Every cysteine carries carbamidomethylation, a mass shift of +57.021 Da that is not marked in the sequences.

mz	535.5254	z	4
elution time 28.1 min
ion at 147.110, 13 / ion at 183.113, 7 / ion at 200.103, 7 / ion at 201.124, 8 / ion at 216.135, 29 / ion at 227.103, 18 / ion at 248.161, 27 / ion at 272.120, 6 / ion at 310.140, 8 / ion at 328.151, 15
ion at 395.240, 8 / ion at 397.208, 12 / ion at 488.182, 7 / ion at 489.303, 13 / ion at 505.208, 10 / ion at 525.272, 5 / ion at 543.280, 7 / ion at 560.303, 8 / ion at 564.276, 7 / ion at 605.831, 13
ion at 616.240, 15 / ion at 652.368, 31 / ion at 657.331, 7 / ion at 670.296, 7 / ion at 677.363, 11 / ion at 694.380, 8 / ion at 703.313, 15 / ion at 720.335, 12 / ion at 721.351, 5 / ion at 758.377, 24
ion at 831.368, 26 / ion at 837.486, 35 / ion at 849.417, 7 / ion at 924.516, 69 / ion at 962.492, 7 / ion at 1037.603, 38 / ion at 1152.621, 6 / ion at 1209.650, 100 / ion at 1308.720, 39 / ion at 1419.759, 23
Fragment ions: {"1209.650": "y12", "924.516": "y9", "1308.720": "y13", "1037.603": "y10", "837.486": "y8", "652.368": "y6", "216.135": "b2", "248.161": "y2", "831.368": "b7", "1419.759": "y14-NH3", "227.103": "PE internal", "328.151": "PET internal", "616.240": "PETCQ internal", "703.313": "b6", "489.303": "y5", "201.124": "LS internal", "310.140": "PET-H2O internal", "183.113": "LS-H2O internal", "488.182": "PETC internal", "543.280": "b5", "1152.621": "y11", "525.272": "b5-H2O"}
Candidate sequences:
1. SKPETCQVGDLSGKYGAITK | confident
Modified residues: only the fixed ones; Calculated monoisotopic mass: 2138.0678 Da; Error: +2.2 ppm; Explained intensity: 76%; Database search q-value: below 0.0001; Protein: superoxide dismutase (SMACR_00396, A0A8S8ZVL3); Species: Sordaria macrospora; Measured neutral mass: 2138.072 Da; Residues whose order the peaks leave open: S1-K2, P3-T5, G13-K14, G16-I18, T19-K20

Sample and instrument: The sample was sourced from Sordaria macrospora. Recorded for this sample: strain: R19027 (wild type); genotype: wild type; genome: PRJNA391581; material: mycelium; time: 7 days; medium: BMM liquid medium; method: trypsin digestion, pH 8. Peptides were produced with trypsin as the protease.